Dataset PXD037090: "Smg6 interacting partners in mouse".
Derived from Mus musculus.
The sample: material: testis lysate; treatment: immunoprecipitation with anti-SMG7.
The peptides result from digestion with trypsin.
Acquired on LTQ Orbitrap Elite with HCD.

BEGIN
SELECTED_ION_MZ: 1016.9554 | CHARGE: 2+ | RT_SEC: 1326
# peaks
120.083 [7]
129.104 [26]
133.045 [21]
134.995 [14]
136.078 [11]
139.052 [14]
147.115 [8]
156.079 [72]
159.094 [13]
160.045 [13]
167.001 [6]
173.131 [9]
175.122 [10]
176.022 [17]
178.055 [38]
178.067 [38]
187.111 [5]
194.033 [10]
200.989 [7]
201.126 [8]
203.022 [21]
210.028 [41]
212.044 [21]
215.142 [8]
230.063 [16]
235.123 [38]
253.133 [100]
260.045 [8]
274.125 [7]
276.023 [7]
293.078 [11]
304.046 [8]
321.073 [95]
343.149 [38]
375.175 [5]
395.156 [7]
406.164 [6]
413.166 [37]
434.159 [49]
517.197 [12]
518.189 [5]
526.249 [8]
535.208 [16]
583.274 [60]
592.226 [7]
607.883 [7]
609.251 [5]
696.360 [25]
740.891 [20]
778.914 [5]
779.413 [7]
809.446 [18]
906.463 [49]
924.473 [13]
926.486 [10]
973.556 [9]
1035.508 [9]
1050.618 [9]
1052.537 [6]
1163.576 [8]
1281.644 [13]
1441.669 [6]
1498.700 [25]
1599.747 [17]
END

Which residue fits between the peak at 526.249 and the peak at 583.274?
The step is 57.025; glycine (G) has residue mass 57.021 and matches it.

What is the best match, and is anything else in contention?
C[Carbamidomethyl]C[Carbamidomethyl]LTGC[Carbamidomethyl]TQQDLLGLC[Carbamidomethyl]PH, 0.90

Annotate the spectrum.
156.079 [y1] | 253.133 [y2] | 413.166 [y3] | 526.249 [y4] | 583.274 [y5] | 696.360 [y6] | 809.446 [y7] | 924.473 [y8] | 1052.537 [y9] | 1281.644 [y11] | 1441.669 [y12] | 1498.700 [y13] | 1599.747 [y14] | 321.073 [b2] | 434.159 [b3] | 535.208 [b4] | 592.226 [b5] | 235.123 [y2-H2O] | 395.156 [y3-H2O] | 906.463 [y8-H2O] | 1035.508 [y9-NH3] | 1163.576 [y10-NH3] | 517.197 [b4-H2O] | 133.045 [a1] | 293.078 [a2] | 406.164 [a3] | 215.142 [internal-LT] | 274.125 [internal-C[Carbamidomethyl]L] | 375.175 [internal-C[Carbamidomethyl]LT]